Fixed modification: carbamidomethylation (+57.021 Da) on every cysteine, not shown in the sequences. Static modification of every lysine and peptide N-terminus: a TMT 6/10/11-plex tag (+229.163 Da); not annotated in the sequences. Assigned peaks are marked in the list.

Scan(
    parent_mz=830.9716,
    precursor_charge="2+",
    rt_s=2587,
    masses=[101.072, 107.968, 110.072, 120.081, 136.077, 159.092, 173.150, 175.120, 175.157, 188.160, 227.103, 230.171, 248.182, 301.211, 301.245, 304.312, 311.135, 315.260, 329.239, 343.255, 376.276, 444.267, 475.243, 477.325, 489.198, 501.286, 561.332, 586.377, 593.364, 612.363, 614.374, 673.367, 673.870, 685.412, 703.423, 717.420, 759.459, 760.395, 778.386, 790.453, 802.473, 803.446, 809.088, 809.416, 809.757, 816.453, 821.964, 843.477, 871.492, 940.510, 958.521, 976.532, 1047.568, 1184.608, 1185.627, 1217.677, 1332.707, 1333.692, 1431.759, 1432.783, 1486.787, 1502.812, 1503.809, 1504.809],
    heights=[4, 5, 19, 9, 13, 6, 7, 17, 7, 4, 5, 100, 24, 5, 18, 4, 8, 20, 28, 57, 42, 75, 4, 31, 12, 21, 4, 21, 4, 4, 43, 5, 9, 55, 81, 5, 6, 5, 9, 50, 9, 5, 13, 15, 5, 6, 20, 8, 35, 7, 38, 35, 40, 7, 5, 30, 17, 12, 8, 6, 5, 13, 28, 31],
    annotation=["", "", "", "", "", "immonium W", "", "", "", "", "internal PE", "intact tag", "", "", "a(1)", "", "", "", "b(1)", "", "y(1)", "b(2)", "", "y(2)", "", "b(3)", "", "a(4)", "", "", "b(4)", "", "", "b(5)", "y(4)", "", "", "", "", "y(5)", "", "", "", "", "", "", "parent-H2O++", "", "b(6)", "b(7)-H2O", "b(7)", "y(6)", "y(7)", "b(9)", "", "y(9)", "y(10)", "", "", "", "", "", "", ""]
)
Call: VDGIAWSPETK
Probability: 99%
Formula: C70[13C]8H123N15[15N]2O22
Precursor mass error: +2.9 ppm
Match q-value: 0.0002
From protein: Nucleoporin 37 (Nup37, A0A8I6GDJ4)
Location: 75-85

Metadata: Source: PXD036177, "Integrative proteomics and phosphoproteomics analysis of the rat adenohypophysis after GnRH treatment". Taxonomy: Rattus norvegicus. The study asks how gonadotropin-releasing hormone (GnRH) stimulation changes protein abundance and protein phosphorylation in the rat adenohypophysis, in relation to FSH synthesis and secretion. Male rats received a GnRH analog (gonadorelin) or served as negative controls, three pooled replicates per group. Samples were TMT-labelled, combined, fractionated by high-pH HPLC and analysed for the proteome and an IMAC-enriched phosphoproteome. Conditions of this sample: material: adenohypophysis; multiplexed conditions: negative control and GnRH (gonadorelin) treated. Digested with trypsin. For these measurements the instrument was Q Exactive HF and fragmentation was done by HCD.